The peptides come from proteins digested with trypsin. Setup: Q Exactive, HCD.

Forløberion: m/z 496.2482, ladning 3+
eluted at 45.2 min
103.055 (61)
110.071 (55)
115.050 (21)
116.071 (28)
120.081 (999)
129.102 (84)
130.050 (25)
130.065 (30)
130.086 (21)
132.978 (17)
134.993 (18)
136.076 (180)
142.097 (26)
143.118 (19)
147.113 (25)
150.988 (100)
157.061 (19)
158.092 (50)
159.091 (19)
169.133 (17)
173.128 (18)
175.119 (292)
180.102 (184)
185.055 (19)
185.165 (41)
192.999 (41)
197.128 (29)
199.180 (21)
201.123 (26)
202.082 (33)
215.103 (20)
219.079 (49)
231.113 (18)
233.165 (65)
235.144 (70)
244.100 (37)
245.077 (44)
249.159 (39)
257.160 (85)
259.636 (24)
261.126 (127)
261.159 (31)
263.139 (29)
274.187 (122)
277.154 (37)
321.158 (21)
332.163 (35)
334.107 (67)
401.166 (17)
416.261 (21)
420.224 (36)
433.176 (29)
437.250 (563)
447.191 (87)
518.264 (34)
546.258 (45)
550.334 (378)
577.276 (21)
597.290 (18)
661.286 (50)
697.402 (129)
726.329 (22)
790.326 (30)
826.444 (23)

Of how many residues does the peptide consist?
12 amino acid residues.

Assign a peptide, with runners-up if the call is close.
- LM(+15.99)ADVDEFLYVR (99%)

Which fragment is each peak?
Imm-F (120.08) | y3 (437.25) | y4 (550.33) | y1 (175.12) | Imm-Y (136.08) | y5 (697.40) | b2 (261.13) | y2 (274.19) | b4 (447.19) | y2-NH3 (257.16) | YV-CO internal (235.14) | M(+15.99)AD internal (334.11) | FL-CO internal (233.17) | b6 (661.29) | y1-NH3 (158.09) | M(+15.99)A internal (219.08) | b5 (546.26) | DE internal (245.08) | LY-CO internal (249.16) | LY internal (277.15) | y3-NH3 (420.22) | b3 (332.16) | a5 (518.26) | FL internal (261.16) | b7 (790.33) | M(+15.99)ADV internal (433.18) | b2-CH4SO (197.13) | YV internal (263.14) | y6 (826.44) | b7-CH4SO (726.33) | DV internal (215.10) | b6-CH4SO (597.29) | ADVD internal (401.17)

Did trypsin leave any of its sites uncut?
There are none.

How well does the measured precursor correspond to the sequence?
Calculated m/z 496.2464 implies an error of +3.6 ppm.